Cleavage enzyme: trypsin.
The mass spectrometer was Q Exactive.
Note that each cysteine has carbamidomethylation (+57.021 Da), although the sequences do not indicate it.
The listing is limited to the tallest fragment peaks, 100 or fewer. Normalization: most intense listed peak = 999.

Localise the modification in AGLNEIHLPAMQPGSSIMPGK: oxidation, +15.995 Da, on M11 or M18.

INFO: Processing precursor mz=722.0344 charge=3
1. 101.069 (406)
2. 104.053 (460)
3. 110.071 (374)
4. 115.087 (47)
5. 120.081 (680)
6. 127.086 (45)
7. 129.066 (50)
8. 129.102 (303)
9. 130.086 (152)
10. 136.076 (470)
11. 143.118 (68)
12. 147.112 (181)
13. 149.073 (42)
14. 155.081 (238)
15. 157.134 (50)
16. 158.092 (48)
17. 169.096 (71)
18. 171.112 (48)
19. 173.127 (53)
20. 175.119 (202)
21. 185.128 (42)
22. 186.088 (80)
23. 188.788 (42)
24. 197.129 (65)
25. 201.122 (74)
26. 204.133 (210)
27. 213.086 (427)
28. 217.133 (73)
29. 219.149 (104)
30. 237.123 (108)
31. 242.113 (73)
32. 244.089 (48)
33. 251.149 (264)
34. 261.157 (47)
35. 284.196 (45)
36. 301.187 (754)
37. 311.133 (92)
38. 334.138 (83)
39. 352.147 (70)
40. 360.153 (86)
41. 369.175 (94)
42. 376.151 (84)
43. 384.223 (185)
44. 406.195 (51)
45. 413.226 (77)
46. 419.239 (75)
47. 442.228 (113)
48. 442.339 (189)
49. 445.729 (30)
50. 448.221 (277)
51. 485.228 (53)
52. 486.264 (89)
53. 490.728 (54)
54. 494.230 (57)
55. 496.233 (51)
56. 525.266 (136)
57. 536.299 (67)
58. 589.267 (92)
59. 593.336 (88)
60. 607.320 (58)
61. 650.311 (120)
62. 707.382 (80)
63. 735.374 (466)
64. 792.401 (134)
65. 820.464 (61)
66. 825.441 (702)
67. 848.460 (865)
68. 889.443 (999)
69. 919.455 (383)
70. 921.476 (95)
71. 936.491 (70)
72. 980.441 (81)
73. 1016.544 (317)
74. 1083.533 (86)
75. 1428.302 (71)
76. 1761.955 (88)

M18, not M11, is consistent with y4 at 448.221, y8 at 792.401 and y9 at 889.443. The peptide is AGLNEIHLPAMQPGSSIM(+15.99)PGK, with the modification on M18.

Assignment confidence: very high
Fragment ions:
a2 101.069
imm(M) 104.053
imm(H) 110.071
internal PG-CO 127.086
b2 129.066
y1-H2O 129.102
y1-NH3 130.086
internal GL-CO 143.118
y1 147.112
internal PG 155.081
internal PA 169.096
internal GL 171.112
internal SI-CO 173.127
internal SI 201.122
y2 204.133
internal PGS 242.113
internal IH 251.149
y3 301.187
y4-CH4SO 384.223
internal HLPA 419.239
internal PGSSI 442.228
y4 448.221
b5 485.228
internal NEIH 494.230
internal PGSSIM(+15.99) 589.267
y13-NH3++ 650.311
a7 707.382
b7 735.374
y8 792.401
a8 820.464
y9-CH4SO 825.441
b8 848.460
y9 889.443
b10 1016.544